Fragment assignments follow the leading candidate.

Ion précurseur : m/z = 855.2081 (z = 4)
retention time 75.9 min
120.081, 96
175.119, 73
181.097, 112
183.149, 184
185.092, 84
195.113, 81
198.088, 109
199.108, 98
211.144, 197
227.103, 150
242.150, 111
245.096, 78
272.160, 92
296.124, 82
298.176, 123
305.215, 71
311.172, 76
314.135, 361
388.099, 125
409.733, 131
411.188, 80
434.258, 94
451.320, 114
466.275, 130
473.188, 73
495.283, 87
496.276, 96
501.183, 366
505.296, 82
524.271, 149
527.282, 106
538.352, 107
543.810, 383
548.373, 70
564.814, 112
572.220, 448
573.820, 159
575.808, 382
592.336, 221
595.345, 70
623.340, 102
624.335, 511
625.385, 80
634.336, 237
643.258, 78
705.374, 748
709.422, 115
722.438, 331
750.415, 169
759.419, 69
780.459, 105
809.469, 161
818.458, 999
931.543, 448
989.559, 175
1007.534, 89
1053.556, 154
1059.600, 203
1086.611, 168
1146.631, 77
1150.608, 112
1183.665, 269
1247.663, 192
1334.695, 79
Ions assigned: {"181.097": "int TP-H2O", "183.149": "int PI-CO", "185.092": "int SP", "195.113": "int PP", "199.108": "int TP", "211.144": "int PI", "227.103": "int PE", "242.150": "int LQ", "245.096": "int PM(ox)", "272.160": "int GLT", "296.124": "int PES-H2O", "298.176": "int SPI", "305.215": "whole tag", "314.135": "int PES", "411.188": "int PESP", "434.258": "b_1", "451.320": "y_1", "495.283": "y_7-CH4SO(2+)", "505.296": "b_2", "524.271": "int PESPI", "527.282": "y_7(2+)", "538.352": "y_2", "543.810": "y_8-CH4SO(2+)", "575.808": "y_8(2+)", "592.336": "y_9-CH4SO(2+)", "623.340": "int PESPIV", "624.335": "y_9(2+)", "625.385": "y_3", "634.336": "b_3", "705.374": "b_4", "722.438": "y_4", "809.469": "y_5", "818.458": "b_5", "931.543": "b_6", "989.559": "y_7-CH4SO", "1053.556": "y_7", "1059.600": "b_7", "1086.611": "y_8-CH4SO", "1146.631": "b_8", "1150.608": "y_8", "1183.665": "y_9-CH4SO", "1247.663": "y_9", "1334.695": "b_10"}
First choice: (tmtpro)-EAEALLQSMGLTPESPIVPPPM(ox)SPSSK(tmtpro)
Probability: 99%
Modified residues: a TMTpro tag on the N-terminus, oxidation on M22 and a TMTpro tag on K27
Molecular formula: C138[13C]14H251N31[15N]4O48S2
Intensity explained: 76%
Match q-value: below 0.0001
Protein match: Isoform 2B of Cytoplasmic dynein 1 intermediate chain 2 (DYNC1I2, Q13409-2)
Neutral mass: 3416.803 Da
Residues the ladder does not order: M9-G10, L11-V18, P21-M22

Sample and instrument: This sample is of Homo sapiens origin. The sample: strain: LNCaP; material: nuclear lysate. The proteins had been digested by trypsin. Instrument used: Orbitrap Exploris 480. Fragmentation used: HCD.